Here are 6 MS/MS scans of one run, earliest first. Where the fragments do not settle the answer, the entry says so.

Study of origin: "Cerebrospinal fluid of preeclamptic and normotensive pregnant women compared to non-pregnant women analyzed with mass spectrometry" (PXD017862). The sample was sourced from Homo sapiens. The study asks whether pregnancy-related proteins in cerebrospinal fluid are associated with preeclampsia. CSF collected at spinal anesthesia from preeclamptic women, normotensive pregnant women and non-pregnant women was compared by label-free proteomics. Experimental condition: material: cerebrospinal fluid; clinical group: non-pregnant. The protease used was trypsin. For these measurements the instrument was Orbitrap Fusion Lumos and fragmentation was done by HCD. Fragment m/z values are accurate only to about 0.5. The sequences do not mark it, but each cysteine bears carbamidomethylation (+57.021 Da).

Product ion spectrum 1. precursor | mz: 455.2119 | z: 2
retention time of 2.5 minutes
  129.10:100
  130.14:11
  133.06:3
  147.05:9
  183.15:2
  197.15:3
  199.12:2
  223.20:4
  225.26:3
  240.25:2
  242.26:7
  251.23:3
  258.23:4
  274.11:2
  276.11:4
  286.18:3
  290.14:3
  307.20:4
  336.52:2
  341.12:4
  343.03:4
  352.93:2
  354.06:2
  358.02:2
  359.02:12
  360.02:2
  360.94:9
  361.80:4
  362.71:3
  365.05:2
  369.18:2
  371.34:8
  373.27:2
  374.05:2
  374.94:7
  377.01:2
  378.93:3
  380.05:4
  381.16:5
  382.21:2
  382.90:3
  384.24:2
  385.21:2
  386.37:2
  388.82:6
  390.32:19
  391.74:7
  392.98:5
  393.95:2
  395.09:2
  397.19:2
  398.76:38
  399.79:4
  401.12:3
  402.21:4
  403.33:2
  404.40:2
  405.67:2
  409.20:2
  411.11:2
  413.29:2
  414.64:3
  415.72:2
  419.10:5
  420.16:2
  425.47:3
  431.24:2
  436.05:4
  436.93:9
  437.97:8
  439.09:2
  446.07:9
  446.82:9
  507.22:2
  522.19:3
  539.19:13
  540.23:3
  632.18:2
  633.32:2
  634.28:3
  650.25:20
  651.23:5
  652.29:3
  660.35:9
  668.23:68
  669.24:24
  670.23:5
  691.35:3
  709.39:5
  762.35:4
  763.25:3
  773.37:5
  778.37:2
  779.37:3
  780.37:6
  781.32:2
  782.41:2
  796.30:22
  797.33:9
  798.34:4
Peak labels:
  147.05 y1 +K
  539.19 y4 +CTM
  129.10 y1-H2O
  634.28 y5-H2O
  354.06 b3-NH3
  446.07 precursor-H2O²⁺
  540.23 y4 13C
Candidate: QEICTMK (confidence 80%); or QIECTMK (confidence 5%)

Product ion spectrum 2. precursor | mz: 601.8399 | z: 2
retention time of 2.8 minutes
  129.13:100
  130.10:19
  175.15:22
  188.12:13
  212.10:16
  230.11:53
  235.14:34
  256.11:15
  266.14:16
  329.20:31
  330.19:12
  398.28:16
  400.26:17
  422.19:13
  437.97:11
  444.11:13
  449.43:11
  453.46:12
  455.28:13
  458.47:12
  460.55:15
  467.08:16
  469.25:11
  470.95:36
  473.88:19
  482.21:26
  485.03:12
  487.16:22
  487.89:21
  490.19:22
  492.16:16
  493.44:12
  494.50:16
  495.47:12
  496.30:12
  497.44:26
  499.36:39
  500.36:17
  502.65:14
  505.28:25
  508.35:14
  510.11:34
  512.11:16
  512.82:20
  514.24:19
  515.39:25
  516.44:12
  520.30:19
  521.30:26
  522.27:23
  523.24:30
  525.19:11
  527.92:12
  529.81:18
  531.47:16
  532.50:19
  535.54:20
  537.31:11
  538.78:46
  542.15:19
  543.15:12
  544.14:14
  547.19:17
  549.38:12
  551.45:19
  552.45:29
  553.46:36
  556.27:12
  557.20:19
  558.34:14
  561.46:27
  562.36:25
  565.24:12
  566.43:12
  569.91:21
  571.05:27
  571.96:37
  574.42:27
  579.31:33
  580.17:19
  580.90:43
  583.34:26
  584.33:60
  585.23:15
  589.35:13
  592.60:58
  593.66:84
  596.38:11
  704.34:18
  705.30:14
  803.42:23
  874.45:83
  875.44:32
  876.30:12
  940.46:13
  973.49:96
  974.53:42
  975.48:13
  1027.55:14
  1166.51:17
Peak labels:
  589.35 y5
  704.34 y6 +D
  803.42 y7 +V
  874.45 y8 +A
  437.97 y8²⁺
  973.49 y9 +V
  551.45 y10²⁺ +K
  230.11 b2 +TK
  329.20 b3 +V
  400.26 b4 +A
  499.36 b5 +V
  129.13 y1-H2O
  212.10 b2-H2O
  596.38 b6-H2O
  592.60 precursor-H2O²⁺
  593.66 precursor-NH3²⁺
  500.36 b5 13C
  875.44 y8 13C
  974.53 y9 13C
Candidate: TKVAVDENKAK (confidence 99%)
Calculated mass: 1201.6667 Da
Mass error: -1.2 ppm
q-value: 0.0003

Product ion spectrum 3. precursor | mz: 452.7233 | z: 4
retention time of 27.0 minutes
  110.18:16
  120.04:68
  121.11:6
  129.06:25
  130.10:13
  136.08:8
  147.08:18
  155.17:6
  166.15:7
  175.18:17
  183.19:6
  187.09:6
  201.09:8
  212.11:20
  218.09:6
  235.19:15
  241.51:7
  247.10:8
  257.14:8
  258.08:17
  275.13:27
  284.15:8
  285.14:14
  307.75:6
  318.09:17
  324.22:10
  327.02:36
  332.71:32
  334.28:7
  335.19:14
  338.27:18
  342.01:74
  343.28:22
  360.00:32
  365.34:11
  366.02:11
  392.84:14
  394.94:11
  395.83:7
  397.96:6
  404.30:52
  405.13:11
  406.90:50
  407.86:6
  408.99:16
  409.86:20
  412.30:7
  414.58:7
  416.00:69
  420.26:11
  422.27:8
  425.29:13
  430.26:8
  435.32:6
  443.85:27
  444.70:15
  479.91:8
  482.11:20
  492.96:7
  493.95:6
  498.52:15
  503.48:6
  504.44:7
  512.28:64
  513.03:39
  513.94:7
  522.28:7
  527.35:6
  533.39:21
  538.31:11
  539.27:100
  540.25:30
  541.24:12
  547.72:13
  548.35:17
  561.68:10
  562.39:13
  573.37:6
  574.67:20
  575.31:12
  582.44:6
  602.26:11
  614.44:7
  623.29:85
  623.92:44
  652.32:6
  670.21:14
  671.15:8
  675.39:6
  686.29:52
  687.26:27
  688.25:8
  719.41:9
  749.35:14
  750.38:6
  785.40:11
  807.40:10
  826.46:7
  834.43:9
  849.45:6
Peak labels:
  175.18 y1 +R
  335.19 y2 +C
  482.11 y3 +F
  539.27 y4 +G
  686.29 y5 +F
  785.40 y6 +V
  275.13 b2 +HH
  422.27 b3 +F
  675.39 b5 +PR
  338.27 b5²⁺
  406.90 b6²⁺ +H
  342.01 b8³⁺ +PN
  318.09 y2-NH3
  257.14 b2-H2O
  247.10 a2
  512.28 b8²⁺ or y12³⁺
  120.04 imm F
  540.25 y4 13C
  687.26 y5 13C
Candidate: HHFPRHPNVFGFCR (confidence 99%)
Calculated mass: 1806.8637 Da
Mass error: +0.2 ppm
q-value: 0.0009

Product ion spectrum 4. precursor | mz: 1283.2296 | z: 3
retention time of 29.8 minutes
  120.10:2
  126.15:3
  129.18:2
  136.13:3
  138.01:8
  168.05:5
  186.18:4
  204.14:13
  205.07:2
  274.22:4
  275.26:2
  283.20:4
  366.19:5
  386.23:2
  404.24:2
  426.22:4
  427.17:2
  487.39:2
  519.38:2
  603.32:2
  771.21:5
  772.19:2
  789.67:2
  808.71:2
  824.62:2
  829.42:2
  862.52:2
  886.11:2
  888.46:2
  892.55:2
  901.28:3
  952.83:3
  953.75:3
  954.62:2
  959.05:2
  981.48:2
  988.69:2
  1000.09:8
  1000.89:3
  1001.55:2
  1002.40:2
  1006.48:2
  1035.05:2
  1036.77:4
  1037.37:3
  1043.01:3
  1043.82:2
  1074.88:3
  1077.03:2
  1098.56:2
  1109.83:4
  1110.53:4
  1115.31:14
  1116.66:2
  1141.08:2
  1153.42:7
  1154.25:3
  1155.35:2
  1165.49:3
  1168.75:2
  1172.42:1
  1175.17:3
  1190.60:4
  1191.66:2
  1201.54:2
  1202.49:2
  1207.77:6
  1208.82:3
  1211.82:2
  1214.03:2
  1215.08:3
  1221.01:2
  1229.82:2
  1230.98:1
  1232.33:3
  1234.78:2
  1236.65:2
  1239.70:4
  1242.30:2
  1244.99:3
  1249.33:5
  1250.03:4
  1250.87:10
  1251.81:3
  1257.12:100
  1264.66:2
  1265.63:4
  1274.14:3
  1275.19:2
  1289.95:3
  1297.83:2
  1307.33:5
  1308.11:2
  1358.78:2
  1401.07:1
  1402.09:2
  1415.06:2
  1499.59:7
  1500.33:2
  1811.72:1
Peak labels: none made
Candidate: not identified

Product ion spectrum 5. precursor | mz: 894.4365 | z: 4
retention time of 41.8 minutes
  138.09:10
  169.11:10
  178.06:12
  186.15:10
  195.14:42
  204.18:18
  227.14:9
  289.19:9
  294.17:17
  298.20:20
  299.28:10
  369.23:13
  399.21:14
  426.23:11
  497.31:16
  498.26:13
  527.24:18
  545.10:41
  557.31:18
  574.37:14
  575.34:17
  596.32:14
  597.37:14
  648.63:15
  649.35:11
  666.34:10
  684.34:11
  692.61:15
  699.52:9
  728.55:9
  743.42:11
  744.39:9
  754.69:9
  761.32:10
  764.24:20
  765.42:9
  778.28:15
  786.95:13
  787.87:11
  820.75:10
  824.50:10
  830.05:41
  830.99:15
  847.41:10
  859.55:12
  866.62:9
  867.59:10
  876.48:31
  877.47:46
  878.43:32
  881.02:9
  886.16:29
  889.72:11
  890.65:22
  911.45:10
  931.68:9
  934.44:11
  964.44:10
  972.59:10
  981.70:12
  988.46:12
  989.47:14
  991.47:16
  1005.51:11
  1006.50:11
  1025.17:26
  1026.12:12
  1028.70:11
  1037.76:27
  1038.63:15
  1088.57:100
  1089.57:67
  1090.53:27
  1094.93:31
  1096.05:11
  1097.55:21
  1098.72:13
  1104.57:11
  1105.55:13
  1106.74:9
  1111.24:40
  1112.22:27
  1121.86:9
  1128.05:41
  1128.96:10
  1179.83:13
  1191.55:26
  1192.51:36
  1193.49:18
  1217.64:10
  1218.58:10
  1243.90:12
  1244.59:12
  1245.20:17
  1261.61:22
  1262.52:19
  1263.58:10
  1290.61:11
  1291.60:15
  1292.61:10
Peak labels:
  289.19 y3 +GGR
  574.37 y5 +WV
  847.41 y8 +SSV
  934.44 y9 +S
  991.47 y10 +G
  1088.57 y11 +P
  545.10 y11²⁺
  1217.64 y12 +E
  1025.17 y19²⁺
  1094.93 y30³⁺
  195.14 b2 +GH
  294.17 b3 +V
  964.44 b9
  699.52 b13²⁺
  881.02 b16²⁺ +EPH
  931.68 b17²⁺ +T
  1037.76 b19²⁺ +VL
  1111.24 b20²⁺ +F
  1179.83 b21²⁺ +H
  830.05 b22³⁺ +E
  557.31 y5-NH3
  743.42 y7-NH3
Candidate: GHVGQDRVDFGQTEPHTVLFHEPGSSSVWVGGR (confidence 99%)
Calculated mass: 3573.7138 Da
Mass error: +0.9 ppm
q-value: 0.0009

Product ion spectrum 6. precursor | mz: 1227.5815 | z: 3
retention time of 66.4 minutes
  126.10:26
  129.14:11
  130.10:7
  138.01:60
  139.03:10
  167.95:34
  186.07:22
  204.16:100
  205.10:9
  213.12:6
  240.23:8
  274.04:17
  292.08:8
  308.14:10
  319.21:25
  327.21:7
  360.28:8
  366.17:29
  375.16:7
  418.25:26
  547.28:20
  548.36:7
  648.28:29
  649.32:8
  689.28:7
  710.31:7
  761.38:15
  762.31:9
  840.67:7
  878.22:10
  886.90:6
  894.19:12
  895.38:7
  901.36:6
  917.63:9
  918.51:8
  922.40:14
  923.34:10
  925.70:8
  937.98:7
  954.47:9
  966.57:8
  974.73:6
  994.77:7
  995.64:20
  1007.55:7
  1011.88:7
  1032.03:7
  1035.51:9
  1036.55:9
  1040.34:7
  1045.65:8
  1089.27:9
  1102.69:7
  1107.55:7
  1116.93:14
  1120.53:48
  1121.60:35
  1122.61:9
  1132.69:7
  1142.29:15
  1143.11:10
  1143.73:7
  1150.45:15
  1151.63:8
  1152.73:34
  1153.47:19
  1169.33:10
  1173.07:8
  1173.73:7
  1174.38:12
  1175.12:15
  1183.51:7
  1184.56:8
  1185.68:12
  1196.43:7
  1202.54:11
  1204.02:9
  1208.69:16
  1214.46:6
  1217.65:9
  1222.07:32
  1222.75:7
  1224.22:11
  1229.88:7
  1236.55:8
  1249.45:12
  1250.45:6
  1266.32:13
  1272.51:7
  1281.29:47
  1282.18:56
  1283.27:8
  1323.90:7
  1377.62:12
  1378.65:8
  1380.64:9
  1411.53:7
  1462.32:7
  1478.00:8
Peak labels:
  204.16 y2 +GK
  319.21 y3 +D
  418.25 y4 +V
  547.28 y5 +E
  648.28 y6 +T
  761.38 y7 +L
  1120.53 y10 +PYV
  1152.73 y21²⁺
  1266.32 y23²⁺ +VQ
  1323.90 y24²⁺ +D
  1380.64 y25²⁺ +L
  1175.12 y31³⁺
  922.40 b8
  1035.51 b9 +L
  1150.45 b10 +D
  1249.45 b11 +V
  1377.62 b12 +Q
  689.28 b12²⁺
  1116.93 b20²⁺
  1173.07 b21²⁺ +L
  1281.29 b23²⁺ +TD
  129.14 y1-H2O
  186.07 y2-H2O
  1217.65 y11-H2O
  240.23 b3-H2O
  710.31 b6-H2O
  1107.55 b20-H2O²⁺
  548.36 y5 13C
  649.32 y6 13C
  762.31 y7 13C
  923.34 b8 13C
  1121.60 y10 13C
  1151.63 b10 13C
  1250.45 b11 13C
  1378.65 b12 13C
Candidate: GTVCFYGHLDVQPADRGDGWLTDPYVLTEVDGK (confidence 99%)
Calculated mass: 3679.7253 Da
Mass error: -0.7 ppm
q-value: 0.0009